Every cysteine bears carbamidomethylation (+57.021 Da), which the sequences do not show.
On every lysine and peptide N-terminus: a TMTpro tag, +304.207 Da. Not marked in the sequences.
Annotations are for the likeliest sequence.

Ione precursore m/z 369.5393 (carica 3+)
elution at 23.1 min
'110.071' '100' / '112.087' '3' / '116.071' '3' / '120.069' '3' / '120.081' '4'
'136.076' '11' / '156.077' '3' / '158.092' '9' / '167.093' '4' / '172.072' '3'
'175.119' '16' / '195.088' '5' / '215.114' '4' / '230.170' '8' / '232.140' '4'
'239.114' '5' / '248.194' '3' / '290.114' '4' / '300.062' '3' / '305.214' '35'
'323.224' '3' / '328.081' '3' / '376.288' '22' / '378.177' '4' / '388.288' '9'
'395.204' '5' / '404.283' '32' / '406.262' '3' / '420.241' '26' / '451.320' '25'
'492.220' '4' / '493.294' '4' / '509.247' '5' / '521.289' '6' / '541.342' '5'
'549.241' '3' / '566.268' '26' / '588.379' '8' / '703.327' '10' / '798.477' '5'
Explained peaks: imm H at 110.071; intact tag at 305.214; b1+ at 404.283; y5+ at 566.268; a1+ at 376.288; y1+ at 175.119; imm Y at 136.076; y6+ at 703.327; y1-NH3+ at 158.092; internal HG at 195.088; y3+ at 395.204; b2+ at 541.342; y4+ at 509.247; y2+ at 232.140; internal HG-CO at 167.093; y3-NH3+ at 378.177; y2-NH3+ at 215.114; y4-NH3+ at 492.220; imm R-NH3 at 112.087; y5-NH3+ at 549.241; internal GN at 172.072
Ranking:
1. VHGNYGR: 0.99
Mods: only the fixed ones; Molecular formula: C42[13C]7H76N14[15N]2O13; Theoretical neutral mass: 1105.5953 Da; Error: +0.7 ppm; Backbone bonds with an ion: 6 of 6; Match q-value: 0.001; Neutral mass: 1105.596 Da

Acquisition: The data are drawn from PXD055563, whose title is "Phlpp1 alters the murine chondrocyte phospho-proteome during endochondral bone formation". Sample organism: Mus musculus. Experimental condition: material: chondrocytes; extract: total protein (unenriched); fraction: 01. Digestion enzyme: trypsin. The instrument in this experiment was Orbitrap Fusion Lumos.